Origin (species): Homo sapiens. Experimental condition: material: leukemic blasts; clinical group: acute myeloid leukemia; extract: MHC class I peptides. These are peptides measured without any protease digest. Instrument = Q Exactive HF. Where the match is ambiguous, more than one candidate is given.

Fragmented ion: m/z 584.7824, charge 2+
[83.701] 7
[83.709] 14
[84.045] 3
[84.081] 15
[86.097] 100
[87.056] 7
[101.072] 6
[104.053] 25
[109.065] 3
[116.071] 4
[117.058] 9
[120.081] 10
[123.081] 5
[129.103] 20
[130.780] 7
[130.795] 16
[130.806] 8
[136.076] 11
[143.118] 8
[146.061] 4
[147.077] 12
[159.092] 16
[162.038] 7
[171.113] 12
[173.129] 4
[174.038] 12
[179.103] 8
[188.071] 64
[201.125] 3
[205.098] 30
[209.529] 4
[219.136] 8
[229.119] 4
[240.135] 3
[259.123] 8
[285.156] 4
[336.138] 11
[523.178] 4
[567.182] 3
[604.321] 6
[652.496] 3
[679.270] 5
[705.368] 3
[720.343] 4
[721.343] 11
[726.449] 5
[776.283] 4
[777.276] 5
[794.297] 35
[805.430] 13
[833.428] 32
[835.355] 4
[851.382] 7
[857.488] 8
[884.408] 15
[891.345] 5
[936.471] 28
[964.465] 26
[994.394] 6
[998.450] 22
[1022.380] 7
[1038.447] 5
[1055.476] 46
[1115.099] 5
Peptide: IGNYRTQMW
Estimated confidence: confident
PTMs: none
Formula: C52H77N15O14S
Monoisotopic mass: 1167.5495 Da
Precursor mass error: +0.6 ppm
Cleavages seen: 8 of 8
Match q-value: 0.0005
From protein: Transmembrane emp24 domain-containing protein 4 (TMED4, Q7Z7H5)
Precursor neutral mass: 1167.550 Da
Peak annotations: {"84.05": "imm. Q-NH3", "86.10": "imm. L/I", "87.06": "imm. N", "101.07": "imm. Q", "104.05": "imm. M", "136.08": "imm. Y", "143.12": "a2", "159.09": "imm. W", "171.11": "b2", "205.10": "y1", "285.16": "b3", "336.14": "y2", "604.32": "b5", "705.37": "b6", "721.34": "y5", "805.43": "a7", "833.43": "b7", "884.41": "y6", "936.47": "a8", "964.47": "b8", "998.45": "y7", "1038.45": "y8-NH3", "1055.48": "y8"}